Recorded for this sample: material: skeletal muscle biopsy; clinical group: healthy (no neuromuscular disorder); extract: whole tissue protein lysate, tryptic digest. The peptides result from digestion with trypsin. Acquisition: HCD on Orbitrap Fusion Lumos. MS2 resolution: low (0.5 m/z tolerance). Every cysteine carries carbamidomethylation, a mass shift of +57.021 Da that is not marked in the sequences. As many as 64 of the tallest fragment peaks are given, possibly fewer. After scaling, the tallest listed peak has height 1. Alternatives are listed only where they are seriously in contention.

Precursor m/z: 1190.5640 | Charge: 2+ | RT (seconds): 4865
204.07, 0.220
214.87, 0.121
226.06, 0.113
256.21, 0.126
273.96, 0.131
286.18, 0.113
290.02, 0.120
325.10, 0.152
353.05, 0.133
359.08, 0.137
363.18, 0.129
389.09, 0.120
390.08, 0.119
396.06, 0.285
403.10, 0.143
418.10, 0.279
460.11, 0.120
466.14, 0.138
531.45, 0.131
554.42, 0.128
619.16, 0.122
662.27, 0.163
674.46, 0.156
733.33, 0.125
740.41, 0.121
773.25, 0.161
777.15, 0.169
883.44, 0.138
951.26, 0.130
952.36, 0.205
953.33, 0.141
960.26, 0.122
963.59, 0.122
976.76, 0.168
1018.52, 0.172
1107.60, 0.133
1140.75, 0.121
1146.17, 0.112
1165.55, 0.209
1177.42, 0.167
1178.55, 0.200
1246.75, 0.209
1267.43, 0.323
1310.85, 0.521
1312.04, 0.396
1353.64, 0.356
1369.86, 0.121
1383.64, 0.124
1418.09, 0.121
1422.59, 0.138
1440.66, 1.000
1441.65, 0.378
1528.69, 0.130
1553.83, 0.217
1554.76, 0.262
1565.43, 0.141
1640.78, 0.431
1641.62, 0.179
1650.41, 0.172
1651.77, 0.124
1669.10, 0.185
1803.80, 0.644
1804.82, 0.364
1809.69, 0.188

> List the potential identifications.
AVGYSVYSISSTFQIDEDGWR (99%)

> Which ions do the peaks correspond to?
418.10	y3 +GWR
662.27	y5 +ED
1018.52	y8 +QID
1165.55	y9 +F
1353.64	y11 +ST
1440.66	y12 +S
1553.83	y13 +I
1640.78	y14 +S
1803.80	y15 +Y
740.41	b7
1146.17	y20-H2O²⁺
363.18	a4
1441.65	y12 M+1
1554.76	y13 M+1
1641.62	y14 M+1
1804.82	y15 M+1

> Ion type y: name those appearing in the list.
y3, y5, y8, y9, y11, y12, y13, y14 and y15.

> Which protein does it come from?
Laminin subunit gamma-1 (LAMC1, P11047), residues 507 to 527.

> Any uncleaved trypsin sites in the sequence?
No.